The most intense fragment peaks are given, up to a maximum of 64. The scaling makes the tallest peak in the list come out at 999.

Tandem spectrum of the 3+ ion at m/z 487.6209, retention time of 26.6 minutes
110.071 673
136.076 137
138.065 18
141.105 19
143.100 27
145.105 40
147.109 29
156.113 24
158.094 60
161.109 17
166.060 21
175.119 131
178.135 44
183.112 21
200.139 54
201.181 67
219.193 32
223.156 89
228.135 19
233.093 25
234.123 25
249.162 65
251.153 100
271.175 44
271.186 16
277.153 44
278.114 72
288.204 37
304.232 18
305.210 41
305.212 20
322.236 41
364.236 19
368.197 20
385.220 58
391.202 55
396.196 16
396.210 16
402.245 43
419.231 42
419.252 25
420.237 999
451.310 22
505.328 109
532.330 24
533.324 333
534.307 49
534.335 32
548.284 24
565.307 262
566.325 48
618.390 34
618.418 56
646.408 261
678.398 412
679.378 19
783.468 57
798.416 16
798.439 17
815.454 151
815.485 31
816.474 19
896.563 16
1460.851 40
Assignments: 175.12 is y1 +R, 288.20 is y2 +L, 402.25 is y3 +N, 565.31 is y4 +Y, 678.40 is y5 +L, 815.45 is y6 +H, 420.24 is b1 +[iTRAQ8plex]-D, 533.32 is b2 +L, 646.41 is b3 +L, 783.47 is b4 +H, 896.56 is b5 +L, 158.09 is y1-NH3, 271.18 is y2-NH3, 385.22 is y3-NH3, 548.28 is y4-NH3, 798.42 is y6-NH3, 505.33 is a2, 618.42 is a3, 1460.85 is precursor, 200.14 is int(NL-CO), 223.16 is int(LH-CO), 228.14 is int(NL), 249.16 is int(LY-CO), 251.15 is int(LH), 277.15 is int(LY), 278.11 is int(YN), 364.24 is int(LLH), 110.07 is immonium H, 136.08 is immonium Y, 305.21 is tag ion
Best candidate: [iTRAQ8plex]-DLLHLYNLR
Est. probability: 99%
Mods: an iTRAQ 8-plex tag on the N-terminus
Molecular formula: C60[13C]7H109N18[15N]O17
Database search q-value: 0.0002
Residues whose order the peaks leave open: none

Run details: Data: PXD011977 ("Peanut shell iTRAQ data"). organism=Arachis hypogaea. Conditions of this sample: run type: fraction series; material: shell; extract: high-pH reversed-phase peptide fraction; itraq channels: mixed treatment conditions. Proteins were subjected to digestion with trypsin. Mass spectrometer used: TripleTOF 5600.